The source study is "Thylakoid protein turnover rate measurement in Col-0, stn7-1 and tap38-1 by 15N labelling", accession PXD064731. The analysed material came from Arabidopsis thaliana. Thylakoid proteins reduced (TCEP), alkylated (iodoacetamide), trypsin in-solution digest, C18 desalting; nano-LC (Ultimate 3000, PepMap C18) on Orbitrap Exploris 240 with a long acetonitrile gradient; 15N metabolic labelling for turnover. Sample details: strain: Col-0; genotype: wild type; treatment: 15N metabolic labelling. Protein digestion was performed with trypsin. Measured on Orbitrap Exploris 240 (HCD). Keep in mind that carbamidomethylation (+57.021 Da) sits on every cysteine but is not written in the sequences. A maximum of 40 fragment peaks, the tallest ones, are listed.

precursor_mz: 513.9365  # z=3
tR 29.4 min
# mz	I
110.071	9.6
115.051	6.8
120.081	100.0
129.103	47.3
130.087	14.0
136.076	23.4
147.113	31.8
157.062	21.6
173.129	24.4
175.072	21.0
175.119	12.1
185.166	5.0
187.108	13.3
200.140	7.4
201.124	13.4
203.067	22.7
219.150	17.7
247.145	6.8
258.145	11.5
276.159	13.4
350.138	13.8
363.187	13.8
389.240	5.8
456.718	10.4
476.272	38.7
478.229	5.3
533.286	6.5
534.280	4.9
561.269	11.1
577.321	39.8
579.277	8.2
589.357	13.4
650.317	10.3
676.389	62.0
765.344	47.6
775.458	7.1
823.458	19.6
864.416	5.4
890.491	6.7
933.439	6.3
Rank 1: KGYETADVSISLEK
Confidence in the match: 0.99
Modifications: none; Elemental formula: C67H110N16O25; Monoisotopic mass: 1538.7828 Da; Precursor error: +3.2 ppm; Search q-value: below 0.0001
Fragment assignments: 676.39: y6+; 765.34: b7+; 129.10: y1-H2O+; 476.27: y4+; 147.11: y1+; 173.13: int. SI-CO; 136.08: immonium Y; 130.09: y1-NH3+; 276.16: y2+; 589.36: y5+; 201.12: int. SI; 187.11: int. VS; 258.15: y2-H2O+; 561.27: b5-H2O+; 650.32: b6+; 579.28: b5+; 775.46: y7+; 890.49: y8+; 933.44: b9-H2O+; 389.24: y3+; 864.42: b8+; 478.23: b4+
Apparently also in the isolation window: SDFVTLSEK/2 at m/z 513.26, with 203.07: b2+; 350.14: b3+; 363.19: y3+; 577.32: y5+; 823.46: y7+